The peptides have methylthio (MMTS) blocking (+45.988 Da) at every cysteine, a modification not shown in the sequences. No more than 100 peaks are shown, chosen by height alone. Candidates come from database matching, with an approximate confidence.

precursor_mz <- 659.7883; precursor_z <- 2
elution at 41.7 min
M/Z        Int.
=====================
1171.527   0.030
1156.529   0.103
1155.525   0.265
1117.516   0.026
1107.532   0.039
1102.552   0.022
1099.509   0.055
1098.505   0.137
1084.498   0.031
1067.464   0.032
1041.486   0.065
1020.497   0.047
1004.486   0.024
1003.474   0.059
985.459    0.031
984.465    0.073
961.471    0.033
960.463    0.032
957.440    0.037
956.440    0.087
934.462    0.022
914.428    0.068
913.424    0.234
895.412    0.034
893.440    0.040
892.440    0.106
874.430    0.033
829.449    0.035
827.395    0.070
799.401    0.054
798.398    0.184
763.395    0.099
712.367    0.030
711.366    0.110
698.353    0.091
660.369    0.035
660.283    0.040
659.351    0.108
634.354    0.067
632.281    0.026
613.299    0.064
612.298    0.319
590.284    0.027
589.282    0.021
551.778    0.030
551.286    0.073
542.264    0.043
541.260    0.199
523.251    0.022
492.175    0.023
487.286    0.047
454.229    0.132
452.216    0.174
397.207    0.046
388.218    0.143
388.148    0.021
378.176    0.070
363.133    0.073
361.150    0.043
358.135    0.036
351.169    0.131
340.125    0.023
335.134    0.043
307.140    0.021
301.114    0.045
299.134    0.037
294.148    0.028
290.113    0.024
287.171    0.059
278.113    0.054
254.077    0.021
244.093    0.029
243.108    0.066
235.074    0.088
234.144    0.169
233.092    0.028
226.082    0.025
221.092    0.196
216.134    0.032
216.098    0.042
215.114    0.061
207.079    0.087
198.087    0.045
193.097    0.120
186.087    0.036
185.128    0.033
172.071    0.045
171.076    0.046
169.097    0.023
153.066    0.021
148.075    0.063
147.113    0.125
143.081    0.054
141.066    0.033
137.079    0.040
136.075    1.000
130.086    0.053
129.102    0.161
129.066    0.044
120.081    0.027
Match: M[+15.9949]SQEEFVTGM[+15.9949]K
Estimated confidence: 90%
Mods: oxidation on M1 and oxidation on M10; Monoisotopic mass: 1317.5581 Da; Mass error: +3.0 ppm; Bond coverage: 10 of 10; Protein: EF-hand domain-containing protein (AXG93_4491s1180, A0A176WQD5); Precursor neutral mass: 1317.562 Da; Order taken from the database: none
Peak assignments: 147.113 -> y1, 294.148 -> y2, 351.169 -> y3, 452.216 -> y4, 551.286 -> y5, 698.353 -> y6, 827.395 -> y7, 956.440 -> y8, 1084.498 -> y9, 1171.527 -> y10, 235.074 -> b2, 363.133 -> b3, 492.175 -> b4, 129.102 -> y1-18, 130.086 -> y1-17, 287.171 -> y3-64, 388.218 -> y4-64, 487.286 -> y5-64, 634.354 -> y6-64, 763.395 -> y7-64, 892.440 -> y8-64, 1020.497 -> y9-64, 1067.464 -> y9-17, 1107.532 -> y10-64, 171.076 -> b2-64, 299.134 -> b3-64, 207.079 -> a2, 335.134 -> a3, 120.081 -> immonium F, 893.440 -> y8-64 iso1, 957.440 -> y8 iso1

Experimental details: The sample was prepared from Marchantia polymorpha. For digestion, trypsin was used. Setup: Orbitrap Exploris 480, HCD.